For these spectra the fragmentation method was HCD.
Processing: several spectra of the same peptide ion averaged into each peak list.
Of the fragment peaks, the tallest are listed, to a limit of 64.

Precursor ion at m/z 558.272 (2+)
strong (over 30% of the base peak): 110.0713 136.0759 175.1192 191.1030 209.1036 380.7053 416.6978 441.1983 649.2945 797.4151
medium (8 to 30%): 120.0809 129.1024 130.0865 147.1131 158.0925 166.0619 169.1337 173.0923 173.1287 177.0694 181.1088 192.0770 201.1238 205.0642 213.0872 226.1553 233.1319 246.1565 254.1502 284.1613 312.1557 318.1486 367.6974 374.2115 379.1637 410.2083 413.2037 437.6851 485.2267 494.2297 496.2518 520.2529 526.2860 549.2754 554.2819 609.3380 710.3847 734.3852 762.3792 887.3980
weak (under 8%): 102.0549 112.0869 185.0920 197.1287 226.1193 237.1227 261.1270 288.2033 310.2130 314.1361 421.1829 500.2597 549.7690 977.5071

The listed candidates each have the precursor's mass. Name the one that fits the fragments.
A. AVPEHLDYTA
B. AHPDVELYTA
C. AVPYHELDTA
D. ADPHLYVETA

B
b and y ions matched to peaks: 2 for A, 6 for B, 1 for C and 3 for D.

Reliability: confident
Labelled peaks: 191.1030 y2, 209.1036 b2, 421.1829 b4, 520.2529 b5, 649.2945 b6, 762.3792 b7, 173.0923 y2-18, 181.1088 a2, 734.3852 a7, 312.1557 internal PDV, 441.1983 internal PDVE, 554.2819 internal PDVEL, 102.0549 immonium E, 110.0713 immonium H, 136.0759 immonium Y